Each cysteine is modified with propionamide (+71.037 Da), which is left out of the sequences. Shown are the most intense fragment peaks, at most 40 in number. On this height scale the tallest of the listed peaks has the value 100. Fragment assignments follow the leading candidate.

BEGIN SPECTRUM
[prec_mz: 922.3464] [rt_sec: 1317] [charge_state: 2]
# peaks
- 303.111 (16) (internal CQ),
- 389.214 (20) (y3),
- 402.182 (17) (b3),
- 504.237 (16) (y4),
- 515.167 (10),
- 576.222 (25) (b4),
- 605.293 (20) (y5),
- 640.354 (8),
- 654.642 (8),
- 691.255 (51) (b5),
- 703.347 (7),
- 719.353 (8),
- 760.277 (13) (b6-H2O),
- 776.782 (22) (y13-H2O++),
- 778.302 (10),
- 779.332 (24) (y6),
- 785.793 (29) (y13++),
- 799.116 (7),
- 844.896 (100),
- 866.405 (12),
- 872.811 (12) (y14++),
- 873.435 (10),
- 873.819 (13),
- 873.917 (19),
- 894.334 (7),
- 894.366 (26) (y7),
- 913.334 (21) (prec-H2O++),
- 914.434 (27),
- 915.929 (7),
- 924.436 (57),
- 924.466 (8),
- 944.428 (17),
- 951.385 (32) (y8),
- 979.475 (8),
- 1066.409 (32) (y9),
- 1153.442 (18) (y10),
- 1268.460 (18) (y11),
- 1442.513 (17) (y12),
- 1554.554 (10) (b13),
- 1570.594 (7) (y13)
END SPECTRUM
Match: VCQCDSN[+0.9840]GDCTDVDR
Confidence in the match: 99%
Modifications: deamidation on N7 | Formula: C68H110N22O32S3 | Calculated monoisotopic mass: 1842.6819 Da | Explained intensity: 57% | Bonds covered: 13 of 14 | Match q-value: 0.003 | Source protein: Cadherin-2 (CDH2, P19022) | Protein positions: 700-714

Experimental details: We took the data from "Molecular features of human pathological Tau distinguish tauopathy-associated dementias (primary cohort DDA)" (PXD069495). Sample organism: Homo sapiens. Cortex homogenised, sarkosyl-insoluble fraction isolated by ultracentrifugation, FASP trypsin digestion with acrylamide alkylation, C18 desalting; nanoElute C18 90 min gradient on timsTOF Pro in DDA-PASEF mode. Recorded for this sample: material: cerebral cortex; clinical group: Alzheimer disease; extract: sarkosyl-insoluble fraction. Enzymatic digestion was performed using trypsin. Spectra from timsTOF Pro.